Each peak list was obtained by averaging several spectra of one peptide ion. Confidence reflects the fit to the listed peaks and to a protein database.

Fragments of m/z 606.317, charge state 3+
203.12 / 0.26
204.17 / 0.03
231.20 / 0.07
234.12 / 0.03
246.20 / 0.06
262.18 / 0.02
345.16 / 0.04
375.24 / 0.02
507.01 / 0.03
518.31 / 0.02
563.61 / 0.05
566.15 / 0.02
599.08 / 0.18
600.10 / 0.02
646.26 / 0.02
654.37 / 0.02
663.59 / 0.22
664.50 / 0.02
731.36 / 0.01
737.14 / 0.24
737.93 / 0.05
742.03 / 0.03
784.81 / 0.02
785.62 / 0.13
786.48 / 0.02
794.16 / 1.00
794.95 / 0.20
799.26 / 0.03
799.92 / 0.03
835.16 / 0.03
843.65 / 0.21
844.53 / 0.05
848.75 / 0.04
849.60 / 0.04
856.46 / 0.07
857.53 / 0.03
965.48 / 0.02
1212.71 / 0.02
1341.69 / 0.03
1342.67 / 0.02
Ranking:
1. MVNFEALRPLAAEEAR, confident, 99%
Mods: none; Formula: C79H129N23O24S; Matched intensity: 73%; From protein: USG-1 protein (usg, P08390); Residues: 247-262
Fragment annotation:
246.20 → y2
375.24 → y3
646.26 → y6
856.46 → y8
507.01 → y9 2+
563.61 → y10 2+
599.08 → y11 2+
663.59 → y12 2+
737.14 → y13 2+
794.16 → y14 2+
843.65 → y15 2+
231.20 → b2
345.16 → b3
654.37 → y12-H2O 2+
203.12 → a2
857.53 → y8 isotope

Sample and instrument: Sample: Escherichia coli. Note that fragmentation was by HCD. Expect fragment mass errors of up to 0.5 m/z.